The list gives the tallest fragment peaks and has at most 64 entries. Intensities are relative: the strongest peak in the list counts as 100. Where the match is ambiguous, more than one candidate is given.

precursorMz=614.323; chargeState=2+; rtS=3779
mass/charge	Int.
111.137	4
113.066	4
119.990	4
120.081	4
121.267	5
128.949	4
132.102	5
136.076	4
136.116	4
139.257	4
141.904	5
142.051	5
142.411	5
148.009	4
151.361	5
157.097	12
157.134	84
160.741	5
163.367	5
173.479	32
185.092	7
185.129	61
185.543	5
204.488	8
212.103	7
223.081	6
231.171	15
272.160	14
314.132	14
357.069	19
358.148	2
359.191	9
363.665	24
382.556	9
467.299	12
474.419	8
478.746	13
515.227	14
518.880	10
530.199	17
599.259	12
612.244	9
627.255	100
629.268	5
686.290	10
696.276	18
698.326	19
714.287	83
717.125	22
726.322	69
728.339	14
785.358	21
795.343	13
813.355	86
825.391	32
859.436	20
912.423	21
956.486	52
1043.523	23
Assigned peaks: 132.102 y1 | 136.076 Y immonium | 157.134 a2 | 185.129 b2 | 231.171 y2 | 272.160 b3 | 467.299 y4 | 478.746 y8++ | 515.227 int. YDHV | 530.199 int. NYDH | 627.255 int. PNYDH | 726.322 int. PNYDHV | 859.436 y7 | 956.486 y8 | 1043.523 y9
Suggested sequence: ALSPNYDHVVL (firm)
Calculated monoisotopic mass: 1226.6295 Da
Organism: Homo sapiens
Observed mass: 1226.631 Da
Order taken from the database: A1-L2, N5-D7, H8-V9

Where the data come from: Sample from Homo sapiens. Conditions of this sample: run type: fraction series; strain: SK-N-MC expressing HLA-A*02:01; material: cells; health: Ewing sarcoma; treatment: untreated; extract: HLA class I peptides (bb7.2 immunoprecipitation); fraction: 1. Note that the peptides were measured with no protease digestion. Acquired on Orbitrap Fusion.